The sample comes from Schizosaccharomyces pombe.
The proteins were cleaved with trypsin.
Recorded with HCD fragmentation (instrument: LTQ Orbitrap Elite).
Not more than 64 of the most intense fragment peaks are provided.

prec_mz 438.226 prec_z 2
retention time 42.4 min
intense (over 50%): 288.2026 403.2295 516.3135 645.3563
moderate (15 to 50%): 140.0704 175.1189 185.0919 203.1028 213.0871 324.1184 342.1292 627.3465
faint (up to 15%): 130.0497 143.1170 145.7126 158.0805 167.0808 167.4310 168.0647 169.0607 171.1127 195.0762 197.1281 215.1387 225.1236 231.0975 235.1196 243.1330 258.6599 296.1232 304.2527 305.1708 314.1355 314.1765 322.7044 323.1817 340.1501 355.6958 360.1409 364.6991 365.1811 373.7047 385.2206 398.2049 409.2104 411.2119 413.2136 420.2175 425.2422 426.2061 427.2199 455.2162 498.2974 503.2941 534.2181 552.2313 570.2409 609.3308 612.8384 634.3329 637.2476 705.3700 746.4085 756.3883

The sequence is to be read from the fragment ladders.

Taking the precursor at m/z 438.226 with its charge of 2+, we get a neutral mass of 874.437 Da.

y series, C-terminal residue first, counted from water plus a proton (19.018):
y1 175.1189: +156.1011 = R
y2 288.2026: +113.0837 = L/I
y3 403.2295: +115.0269 = D
y4 516.3135: +113.0840 = L/I
y5 645.3563: +129.0428 = E
y6 746.4085: +101.0522 = T
From the last y ion up to MH+: 129.04 = E

b-ion series, N-terminus onward, starting at 1.007 (a proton):
b2 231.0975: +230.0902 = a gap that could be E + T, or M + V
b3 360.1409: +129.0434 = E

ETELDLR matches; calculated mass 874.440 Da. The steps do not tell L from I, so the letters chosen there are not shown by the ladders.

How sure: near certain, 99%
Explained peaks: {"175.1189": "y1", "203.1028": "a2", "213.0871": "b2-H2O", "215.1387": "int. EL-CO", "225.1236": "int. EL-H2O", "231.0975": "b2", "243.1330": "int. EL", "258.6599": "y4++", "288.2026": "y2", "314.1765": "y5-H2O++", "323.1817": "y5++", "342.1292": "b3-H2O", "360.1409": "b3", "364.6991": "y6-H2O++", "373.7047": "y6++", "385.2206": "y3-H2O", "403.2295": "y3", "455.2162": "b4-H2O", "516.3135": "y4", "570.2409": "b5-H2O", "627.3465": "y5-H2O", "645.3563": "y5", "746.4085": "y6"}